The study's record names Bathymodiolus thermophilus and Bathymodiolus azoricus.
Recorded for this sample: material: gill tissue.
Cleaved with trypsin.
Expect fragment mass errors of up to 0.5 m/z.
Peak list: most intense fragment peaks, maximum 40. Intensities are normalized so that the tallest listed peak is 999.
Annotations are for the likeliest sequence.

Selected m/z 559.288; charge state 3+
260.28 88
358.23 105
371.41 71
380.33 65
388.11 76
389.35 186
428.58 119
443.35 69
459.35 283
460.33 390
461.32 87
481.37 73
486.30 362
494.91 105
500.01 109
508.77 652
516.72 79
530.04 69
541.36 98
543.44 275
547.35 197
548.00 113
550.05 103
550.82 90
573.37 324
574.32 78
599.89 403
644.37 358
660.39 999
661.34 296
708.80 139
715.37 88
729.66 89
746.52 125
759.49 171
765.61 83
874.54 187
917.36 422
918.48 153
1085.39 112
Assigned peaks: y2 +IK (260.28); y3 +E (389.35); y4 +A (460.33); y5 +I (573.37); y6 +S (660.39); y7 +V (759.49); y7++ (380.33); y8 +D (874.54); y9++ +S (481.37); y10++ +A (516.72); b7 (715.37); b7++ (358.23); b9 +SD (917.36); b9++ (459.35); b10++ +V (508.77); b14++ (708.80); b15++ +I (765.61); b10-H2O++ (500.01); b11-H2O++ (543.44); b12-H2O++ (599.89); b6 or b13++ (644.37); y4 iso1 (461.32); y5 iso1 (574.32); y6 iso1 (661.34); b9 iso1 (918.48)
Interpretation: VTNQSNASDVSIAEIK
Assignment confidence: 0.99
Also possible: none close
Mods: none
Theoretical neutral mass: 1674.8424 Da
Share of listed intensity explained: 77%
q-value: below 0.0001
Neutral mass: 1674.842 Da
Residues whose order the peaks leave open: V1-N6